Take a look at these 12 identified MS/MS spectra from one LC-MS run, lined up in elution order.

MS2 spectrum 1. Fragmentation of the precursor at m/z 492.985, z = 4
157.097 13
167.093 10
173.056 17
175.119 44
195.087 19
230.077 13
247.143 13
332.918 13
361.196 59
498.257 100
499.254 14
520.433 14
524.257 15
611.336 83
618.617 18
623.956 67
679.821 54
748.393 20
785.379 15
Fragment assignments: 157.10 -> b(2)+; 167.09 -> int(GH-CO); 173.06 -> int(GD); 175.12 -> y(1)+; 195.09 -> int(GH); 230.08 -> int(GDG); 361.20 -> y(2)+; 498.26 -> y(3)+; 611.34 -> y(4)+; 623.96 -> y(16)+++; 679.82 -> y(10)-NH3++; 748.39 -> y(5)+; 785.38 -> y(12)++
Proposed sequence: VGDGAGHQQQENHLHWR, probability 99%

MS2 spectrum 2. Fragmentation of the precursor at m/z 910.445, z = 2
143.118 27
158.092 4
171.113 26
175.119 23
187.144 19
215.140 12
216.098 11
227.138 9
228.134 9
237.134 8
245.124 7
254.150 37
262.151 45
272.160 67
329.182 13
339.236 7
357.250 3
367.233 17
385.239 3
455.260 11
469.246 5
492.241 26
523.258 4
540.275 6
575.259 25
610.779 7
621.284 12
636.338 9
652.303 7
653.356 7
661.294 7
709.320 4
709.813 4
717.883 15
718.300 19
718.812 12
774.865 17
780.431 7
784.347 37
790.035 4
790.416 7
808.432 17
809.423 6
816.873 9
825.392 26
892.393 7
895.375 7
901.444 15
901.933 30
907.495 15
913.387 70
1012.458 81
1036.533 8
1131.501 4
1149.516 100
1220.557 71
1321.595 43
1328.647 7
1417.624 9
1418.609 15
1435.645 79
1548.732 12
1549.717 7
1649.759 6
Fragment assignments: 143.12 -> a(2)+; 158.09 -> y(1)-NH3+; 171.11 -> b(2)+; 175.12 -> y(1)+; 187.14 -> int(IT-CO); 215.14 -> int(IT); 216.10 -> int(NT); 228.13 -> int(IN); 237.13 -> int(HV); 245.12 -> y(2)-NH3+; 254.15 -> b(3)-H2O+; 262.15 -> y(2)+; 272.16 -> b(3)+; 329.18 -> int(TIN); 367.23 -> b(4)-H2O+; 492.24 -> y(4)+; 575.26 -> y(9)++; 610.78 -> y(10)++; 621.28 -> y(5)+; 652.30 -> y(11)-H2O++; 653.36 -> b(7)-H2O+; 709.32 -> y(12)-H2O++; 709.81 -> y(12)-NH3++; 774.87 -> y(13)++; 780.43 -> a(8)+; 784.35 -> y(6)+; 790.42 -> b(8)-H2O+; 808.43 -> b(8)+; 816.87 -> y(14)-NH3++; 825.39 -> y(14)++; 895.38 -> y(7)-H2O+; 901.44 -> parent-H2O++; 901.93 -> parent-NH3++; 907.50 -> b(9)+; 913.39 -> y(7)+; 1012.46 -> y(8)+; 1036.53 -> b(10)+; 1131.50 -> y(9)-H2O+; 1149.52 -> y(9)+; 1220.56 -> y(10)+; 1321.60 -> y(11)+; 1328.65 -> b(12)+; 1417.62 -> y(12)-H2O+; 1418.61 -> y(12)-NH3+; 1435.65 -> y(12)+; 1548.73 -> y(13)+; 1649.76 -> y(14)+
Proposed sequence: GITINTAHVEYETESR, probability 99%

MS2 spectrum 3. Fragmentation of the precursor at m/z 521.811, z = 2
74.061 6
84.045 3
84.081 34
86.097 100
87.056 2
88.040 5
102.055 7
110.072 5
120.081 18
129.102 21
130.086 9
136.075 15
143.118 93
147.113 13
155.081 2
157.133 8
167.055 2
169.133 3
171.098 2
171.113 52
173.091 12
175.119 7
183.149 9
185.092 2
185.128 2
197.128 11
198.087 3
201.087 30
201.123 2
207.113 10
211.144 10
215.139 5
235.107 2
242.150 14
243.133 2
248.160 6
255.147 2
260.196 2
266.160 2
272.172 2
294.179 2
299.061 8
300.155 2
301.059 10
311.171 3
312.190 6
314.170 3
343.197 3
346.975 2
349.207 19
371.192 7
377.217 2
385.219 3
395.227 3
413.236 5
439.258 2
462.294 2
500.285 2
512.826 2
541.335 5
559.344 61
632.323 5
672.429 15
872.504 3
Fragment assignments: 74.06 -> immonium T; 84.05 -> immonium E-H2O; 84.08 -> immonium K-NH3; 86.10 -> immonium L/I; 102.06 -> immonium E; 129.10 -> y(1)-H2O+; 130.09 -> y(1)-NH3+; 143.12 -> a(2)+; 147.11 -> y(1)+; 157.13 -> int(LA-CO); 171.11 -> b(2)+; 173.09 -> int(AE-CO); 183.15 -> int(IP-CO); 185.13 -> int(LA); 197.13 -> int(LT-H2O); 201.09 -> int(AE); 211.14 -> int(IP); 215.14 -> int(LT); 242.15 -> b(3)+; 243.13 -> int(EI); 248.16 -> y(2)+; 294.18 -> int(PLT-H2O); 312.19 -> int(PLT); 314.17 -> int(LAE); 343.20 -> a(4)+; 349.21 -> y(3)+; 371.19 -> b(4)+; 413.24 -> int(PLTT); 462.29 -> y(4)+; 541.34 -> y(5)-H2O+; 559.34 -> y(5)+; 672.43 -> y(6)+; 872.50 -> y(8)+
Proposed sequence: GLAEIPLTTK, probability 99%

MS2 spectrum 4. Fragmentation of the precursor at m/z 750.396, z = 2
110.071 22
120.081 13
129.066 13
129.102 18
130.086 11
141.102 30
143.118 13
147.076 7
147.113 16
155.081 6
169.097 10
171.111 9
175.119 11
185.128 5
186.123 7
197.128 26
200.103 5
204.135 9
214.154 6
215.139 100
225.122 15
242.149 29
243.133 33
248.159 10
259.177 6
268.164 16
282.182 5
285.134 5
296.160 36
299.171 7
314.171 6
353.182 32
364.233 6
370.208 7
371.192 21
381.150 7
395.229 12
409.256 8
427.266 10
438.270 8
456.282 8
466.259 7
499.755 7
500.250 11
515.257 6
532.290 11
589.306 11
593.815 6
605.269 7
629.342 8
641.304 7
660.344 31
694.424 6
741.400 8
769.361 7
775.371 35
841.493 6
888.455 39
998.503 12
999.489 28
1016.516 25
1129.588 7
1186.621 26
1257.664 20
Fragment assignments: 110.07 -> immonium H; 120.08 -> immonium F; 129.07 -> int(AG); 129.10 -> y(1)-H2O+; 130.09 -> y(1)-NH3+; 143.12 -> int(GL-CO); 147.11 -> y(1)+; 171.11 -> int(GL); 185.13 -> int(IA); 214.15 -> int(LQ-CO); 215.14 -> a(2)+; 225.12 -> b(2)-H2O+; 242.15 -> int(LQ); 243.13 -> b(2)+; 248.16 -> y(2)+; 285.13 -> int(HF); 296.16 -> b(3)-H2O+; 299.17 -> int(GLQ); 314.17 -> b(3)+; 353.18 -> b(4)-H2O+; 370.21 -> int(AGLQ); 371.19 -> b(4)+; 381.15 -> int(DAGH); 395.23 -> y(3)+; 466.26 -> b(5)-H2O+; 499.76 -> y(9)-H2O++; 500.25 -> y(9)-NH3++; 515.26 -> y(4)-NH3+; 532.29 -> y(4)+; 589.31 -> y(5)+; 593.82 -> y(11)++; 629.34 -> y(12)++; 660.34 -> y(6)+; 741.40 -> parent-H2O++; 775.37 -> y(7)+; 888.46 -> y(8)+; 998.50 -> y(9)-H2O+; 999.49 -> y(9)-NH3+; 1016.52 -> y(9)+; 1129.59 -> y(10)+; 1186.62 -> y(11)+; 1257.66 -> y(12)+
Proposed sequence: EIAGLQLDAGHFTK, probability 99%

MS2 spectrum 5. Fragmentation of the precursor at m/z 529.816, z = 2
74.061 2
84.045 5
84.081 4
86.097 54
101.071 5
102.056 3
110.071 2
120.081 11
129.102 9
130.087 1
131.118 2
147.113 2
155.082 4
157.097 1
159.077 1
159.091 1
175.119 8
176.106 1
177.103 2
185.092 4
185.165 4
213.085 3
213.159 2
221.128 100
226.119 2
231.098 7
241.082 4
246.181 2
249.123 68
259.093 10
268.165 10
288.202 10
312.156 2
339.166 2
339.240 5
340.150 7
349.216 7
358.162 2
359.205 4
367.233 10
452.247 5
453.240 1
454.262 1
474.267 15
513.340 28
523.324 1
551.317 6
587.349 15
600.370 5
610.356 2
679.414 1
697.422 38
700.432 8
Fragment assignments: 74.06 -> a(1)+; 84.08 -> immonium K-NH3; 86.10 -> immonium L/I; 120.08 -> immonium F; 129.10 -> y(1)-H2O+; 130.09 -> y(1)-NH3+; 147.11 -> y(1)+; 155.08 -> int(PG); 157.10 -> int(PS-CO); 185.09 -> int(PS); 185.17 -> int(LV-CO); 213.16 -> int(LV); 221.13 -> a(2)+; 246.18 -> y(2)+; 249.12 -> b(2)+; 268.17 -> int(PGL); 339.17 -> int(PSPG); 349.22 -> y(7)++; 367.23 -> int(PGLV); 452.25 -> int(PSPGL); 513.34 -> y(5)+; 551.32 -> int(PSPGLV); 600.37 -> y(6)+; 679.41 -> y(7)-H2O+; 697.42 -> y(7)+
Proposed sequence: TFIPSPGLVK, probability 99%
Likely interfering peptide: EEVLLGEIR [z=2] - 175.12 -> y(1)+; 259.09 -> b(2)+; 288.20 -> y(2)+; 358.16 -> b(3)+; 474.27 -> y(4)+; 587.35 -> y(5)+; 700.43 -> y(6)+

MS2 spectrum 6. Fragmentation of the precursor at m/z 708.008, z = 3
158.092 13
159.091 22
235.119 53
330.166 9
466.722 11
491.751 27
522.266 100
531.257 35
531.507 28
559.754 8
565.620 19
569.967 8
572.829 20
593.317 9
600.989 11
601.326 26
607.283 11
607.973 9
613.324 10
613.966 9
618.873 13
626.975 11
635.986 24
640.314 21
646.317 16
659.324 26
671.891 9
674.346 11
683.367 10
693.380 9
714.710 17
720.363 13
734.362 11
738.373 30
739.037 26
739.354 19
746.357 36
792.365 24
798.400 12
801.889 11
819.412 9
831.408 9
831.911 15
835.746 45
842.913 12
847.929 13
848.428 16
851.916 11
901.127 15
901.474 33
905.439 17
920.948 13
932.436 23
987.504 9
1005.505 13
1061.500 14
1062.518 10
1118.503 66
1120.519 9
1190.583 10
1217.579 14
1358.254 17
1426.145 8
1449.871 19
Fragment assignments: 158.09 -> a(2)+; 159.09 -> immonium W; 330.17 -> y(5)++; 466.72 -> y(7)++; 522.27 -> y(4)+; 559.75 -> y(9)++; 607.28 -> int(PHTAAE); 613.97 -> y(16)+++; 646.32 -> y(17)+++; 659.32 -> y(5)+; 746.36 -> y(6)+; 792.37 -> b(8)+; 842.91 -> y(15)-H2O++; 851.92 -> y(15)++; 905.44 -> b(9)+; 932.44 -> y(7)+; 1118.50 -> y(9)+; 1190.58 -> b(12)+; 1217.58 -> y(10)+
Proposed sequence: NAPHTAAELVGEWSHPYSR, probability 99%

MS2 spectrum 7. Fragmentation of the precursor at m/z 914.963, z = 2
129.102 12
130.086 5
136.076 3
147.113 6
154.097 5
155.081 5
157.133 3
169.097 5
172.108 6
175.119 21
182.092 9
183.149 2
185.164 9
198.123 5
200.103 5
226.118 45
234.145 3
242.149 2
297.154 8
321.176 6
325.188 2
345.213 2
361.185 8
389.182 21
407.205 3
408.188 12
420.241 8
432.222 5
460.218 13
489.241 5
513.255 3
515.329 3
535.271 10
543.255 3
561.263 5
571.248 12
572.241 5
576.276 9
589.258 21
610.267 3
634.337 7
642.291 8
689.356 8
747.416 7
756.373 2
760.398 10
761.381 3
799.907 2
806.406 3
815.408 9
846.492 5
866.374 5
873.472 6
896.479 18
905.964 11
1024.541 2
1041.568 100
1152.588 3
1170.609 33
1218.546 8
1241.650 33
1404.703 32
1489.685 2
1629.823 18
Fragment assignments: 136.08 -> immonium Y; 169.10 -> int(AP); 172.11 -> a(2)+; 175.12 -> y(1)+; 182.09 -> b(2)-H2O+; 198.12 -> int(PQ-CO); 200.10 -> b(2)+; 226.12 -> int(PQ); 297.15 -> b(3)+; 361.19 -> y(3)+; 389.18 -> int(PQY); 407.21 -> b(4)-H2O+; 408.19 -> b(4)-NH3+; 432.22 -> y(4)+; 460.22 -> int(APQY); 489.24 -> y(5)+; 571.25 -> b(5)-NH3+; 576.28 -> y(6)+; 589.26 -> int(PQYAE); 642.29 -> b(6)-NH3+; 689.36 -> y(7)+; 760.40 -> y(8)+; 806.41 -> y(16)-H2O++; 815.41 -> y(16)++; 873.47 -> y(9)+; 905.96 -> parent-H2O++; 1024.54 -> y(11)-NH3+; 1041.57 -> y(11)+; 1152.59 -> y(12)-H2O+; 1170.61 -> y(12)+; 1241.65 -> y(13)+; 1404.70 -> y(14)+; 1629.82 -> y(16)+
Proposed sequence: QAPQYAEPALALSGAADR, probability 99%

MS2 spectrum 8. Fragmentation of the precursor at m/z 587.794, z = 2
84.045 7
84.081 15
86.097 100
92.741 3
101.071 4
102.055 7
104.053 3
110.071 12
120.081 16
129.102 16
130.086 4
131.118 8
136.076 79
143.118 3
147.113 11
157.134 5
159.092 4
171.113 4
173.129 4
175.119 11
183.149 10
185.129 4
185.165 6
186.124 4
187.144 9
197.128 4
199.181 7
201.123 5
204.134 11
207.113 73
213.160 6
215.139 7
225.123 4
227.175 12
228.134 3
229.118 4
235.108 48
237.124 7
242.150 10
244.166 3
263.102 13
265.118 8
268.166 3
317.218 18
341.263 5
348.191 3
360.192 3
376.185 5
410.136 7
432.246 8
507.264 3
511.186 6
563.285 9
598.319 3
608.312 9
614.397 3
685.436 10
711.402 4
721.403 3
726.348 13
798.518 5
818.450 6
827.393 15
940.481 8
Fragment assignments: 84.08 -> immonium K-NH3; 86.10 -> immonium L/I; 104.05 -> immonium M; 129.10 -> y(1)-H2O+; 130.09 -> y(1)-NH3+; 136.08 -> immonium Y; 143.12 -> int(LG-CO); 147.11 -> y(1)+; 171.11 -> int(LG); 186.12 -> y(2)-H2O+; 187.14 -> int(LT-CO); 197.13 -> int(LT-H2O); 201.12 -> int(DL-CO); 204.13 -> y(2)+; 207.11 -> a(2)+; 215.14 -> int(LT); 229.12 -> int(DL); 235.11 -> b(2)+; 237.12 -> int(TY-CO); 265.12 -> int(TY); 317.22 -> y(3)+; 348.19 -> b(3)+; 410.14 -> int(YMD); 432.25 -> y(4)+; 511.19 -> int(TYMD); 563.29 -> y(5)+; 726.35 -> y(6)+; 827.39 -> y(7)+; 940.48 -> y(8)+
Proposed sequence: AYLTYMDLGK, probability 99%
Likely interfering peptide: DFLIATLKPR [z=2] - 175.12 -> y(1)+; 263.10 -> b(2)+; 376.19 -> b(3)+; 614.40 -> y(5)+; 685.44 -> y(6)+; 798.52 -> y(7)+

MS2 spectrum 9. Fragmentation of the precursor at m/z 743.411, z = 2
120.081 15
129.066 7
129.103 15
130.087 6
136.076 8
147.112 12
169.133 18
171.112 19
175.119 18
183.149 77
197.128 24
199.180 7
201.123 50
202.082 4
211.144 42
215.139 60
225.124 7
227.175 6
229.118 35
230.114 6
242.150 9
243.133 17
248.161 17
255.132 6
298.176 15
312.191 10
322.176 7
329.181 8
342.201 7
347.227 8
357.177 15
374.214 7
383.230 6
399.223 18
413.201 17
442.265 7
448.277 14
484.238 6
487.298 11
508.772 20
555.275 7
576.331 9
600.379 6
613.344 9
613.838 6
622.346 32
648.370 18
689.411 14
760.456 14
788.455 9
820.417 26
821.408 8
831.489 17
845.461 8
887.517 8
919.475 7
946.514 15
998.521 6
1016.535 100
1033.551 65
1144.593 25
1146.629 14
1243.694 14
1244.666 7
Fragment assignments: 129.10 -> y(1)-H2O+; 130.09 -> y(1)-NH3+; 147.11 -> y(1)+; 183.15 -> int(IP-CO); 201.12 -> int(LS); 211.14 -> int(IP); 215.14 -> a(2)+; 225.12 -> b(2)-H2O+; 230.11 -> int(QT); 242.15 -> int(LQ); 243.13 -> b(2)+; 248.16 -> y(2)+; 298.18 -> int(PLS); 312.19 -> a(3)+; 322.18 -> b(3)-H2O+; 329.18 -> int(QTV); 347.23 -> y(3)+; 413.20 -> int(PLSD); 442.27 -> int(LQTV); 448.28 -> y(4)+; 484.24 -> int(PLSDA); 508.77 -> y(10)-NH3++; 555.28 -> int(PLSDAA); 576.33 -> y(5)+; 613.34 -> y(12)-H2O++; 613.84 -> y(12)-NH3++; 622.35 -> y(12)++; 689.41 -> y(6)+; 760.46 -> y(7)+; 831.49 -> y(8)+; 946.51 -> y(9)+; 1016.54 -> y(10)-NH3+; 1033.55 -> y(10)+; 1146.63 -> y(11)+; 1243.69 -> y(12)+
Proposed sequence: EIPLSDAALQTVTK, probability 99%

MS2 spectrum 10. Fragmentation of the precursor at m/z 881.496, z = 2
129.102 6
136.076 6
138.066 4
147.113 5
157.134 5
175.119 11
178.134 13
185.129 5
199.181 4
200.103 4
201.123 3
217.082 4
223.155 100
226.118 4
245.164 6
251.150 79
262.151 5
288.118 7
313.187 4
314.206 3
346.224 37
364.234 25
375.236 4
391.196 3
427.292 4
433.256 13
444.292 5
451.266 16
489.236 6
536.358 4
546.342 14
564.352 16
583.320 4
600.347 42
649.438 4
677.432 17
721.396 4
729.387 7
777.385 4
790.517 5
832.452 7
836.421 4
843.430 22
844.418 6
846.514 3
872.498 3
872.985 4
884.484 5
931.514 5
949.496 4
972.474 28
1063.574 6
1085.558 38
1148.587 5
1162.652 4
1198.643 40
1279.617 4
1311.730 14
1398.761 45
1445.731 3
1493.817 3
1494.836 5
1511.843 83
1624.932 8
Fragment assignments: 157.13 -> int(AL-CO); 175.12 -> y(1)+; 185.13 -> int(AL); 201.12 -> int(IS); 223.16 -> a(2)+; 226.12 -> int(PGA); 251.15 -> b(2)+; 262.15 -> y(2)+; 314.21 -> int(IIS); 346.22 -> b(3)-H2O+; 364.23 -> b(3)+; 375.24 -> y(3)+; 427.29 -> int(IISL); 433.26 -> b(4)-H2O+; 451.27 -> b(4)+; 536.36 -> a(5)+; 546.34 -> b(5)-H2O+; 564.35 -> b(5)+; 583.32 -> y(6)-NH3+; 600.35 -> y(6)+; 649.44 -> a(6)+; 677.43 -> b(6)+; 729.39 -> y(7)+; 790.52 -> b(7)+; 843.43 -> y(8)+; 872.50 -> parent-H2O++; 872.99 -> parent-NH3++; 972.47 -> y(9)+; 1085.56 -> y(10)+; 1162.65 -> b(10)+; 1198.64 -> y(11)+; 1311.73 -> y(12)+; 1398.76 -> y(13)+; 1493.82 -> y(14)-H2O+; 1511.84 -> y(14)+; 1624.93 -> y(15)+
Proposed sequence: HIISLLLENEPGALSR, probability 99%

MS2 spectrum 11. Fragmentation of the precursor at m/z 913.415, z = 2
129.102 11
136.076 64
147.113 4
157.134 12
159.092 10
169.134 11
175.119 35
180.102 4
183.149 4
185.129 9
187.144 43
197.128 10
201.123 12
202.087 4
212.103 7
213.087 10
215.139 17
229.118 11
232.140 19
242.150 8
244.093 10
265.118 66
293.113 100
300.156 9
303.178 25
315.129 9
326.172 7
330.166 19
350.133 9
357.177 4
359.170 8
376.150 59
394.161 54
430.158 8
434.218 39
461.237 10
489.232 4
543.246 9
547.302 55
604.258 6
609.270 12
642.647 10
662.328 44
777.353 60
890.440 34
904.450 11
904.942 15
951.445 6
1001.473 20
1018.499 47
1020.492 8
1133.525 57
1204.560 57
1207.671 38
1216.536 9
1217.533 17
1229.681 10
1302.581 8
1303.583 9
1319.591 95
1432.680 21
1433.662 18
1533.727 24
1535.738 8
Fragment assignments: 136.08 -> immonium Y; 175.12 -> y(1)+; 187.14 -> int(TI-CO); 197.13 -> int(TI-H2O); 201.12 -> int(ID-CO); 215.14 -> int(TI); 229.12 -> int(ID); 232.14 -> y(2)+; 242.15 -> int(QI); 244.09 -> int(DQ); 265.12 -> a(2)+; 293.11 -> b(2)+; 300.16 -> int(IDA); 303.18 -> y(3)+; 315.13 -> int(ADQ); 330.17 -> int(TID); 357.18 -> int(DQI); 376.15 -> b(3)-H2O+; 394.16 -> b(3)+; 430.16 -> int(DADQ); 434.22 -> y(4)+; 489.23 -> b(4)-H2O+; 547.30 -> y(5)+; 604.26 -> b(5)-H2O+; 662.33 -> y(6)+; 777.35 -> y(7)+; 890.44 -> y(8)+; 1001.47 -> y(9)-NH3+; 1018.50 -> y(9)+; 1133.53 -> y(10)+; 1204.56 -> y(11)+; 1319.59 -> y(12)+; 1432.68 -> y(13)+; 1533.73 -> y(14)+
Proposed sequence: YETIDADQIDDIMAGR, probability 99%

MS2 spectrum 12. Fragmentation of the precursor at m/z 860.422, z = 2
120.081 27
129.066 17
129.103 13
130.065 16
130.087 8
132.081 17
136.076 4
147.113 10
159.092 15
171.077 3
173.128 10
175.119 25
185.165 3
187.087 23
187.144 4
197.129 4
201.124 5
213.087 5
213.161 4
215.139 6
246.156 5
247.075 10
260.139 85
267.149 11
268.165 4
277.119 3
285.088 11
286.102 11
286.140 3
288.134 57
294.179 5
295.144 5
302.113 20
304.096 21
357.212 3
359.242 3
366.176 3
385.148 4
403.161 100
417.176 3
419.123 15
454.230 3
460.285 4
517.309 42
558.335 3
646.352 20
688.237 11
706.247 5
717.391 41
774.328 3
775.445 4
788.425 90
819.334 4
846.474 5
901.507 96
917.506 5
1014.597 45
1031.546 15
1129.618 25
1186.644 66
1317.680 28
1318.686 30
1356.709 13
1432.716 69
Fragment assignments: 159.09 -> immonium W; 175.12 -> y(1)+; 187.14 -> int(TL-CO); 197.13 -> int(TL-H2O); 215.14 -> int(TL); 246.16 -> y(2)+; 247.08 -> int(DM); 260.14 -> a(2)+; 286.14 -> int(GDI); 288.13 -> b(2)+; 302.11 -> int(WD); 304.10 -> int(DMG); 359.24 -> y(3)+; 385.15 -> b(3)-H2O+; 403.16 -> b(3)+; 417.18 -> int(MGDI); 419.12 -> int(DMGD); 460.29 -> y(4)+; 517.31 -> y(5)+; 646.35 -> y(6)+; 688.24 -> b(6)-H2O+; 706.25 -> b(6)+; 717.39 -> y(7)+; 788.43 -> y(8)+; 819.33 -> b(7)+; 901.51 -> y(9)+; 1014.60 -> y(10)+; 1129.62 -> y(11)+; 1186.64 -> y(12)+; 1317.68 -> y(13)+; 1318.69 -> y(13)+ M+1; 1432.72 -> y(14)+
Proposed sequence: TWDMGDIIAAEGTLAR, probability 99%

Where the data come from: Peptides were generated by digestion with trypsin. For these measurements the instrument was Q Exactive.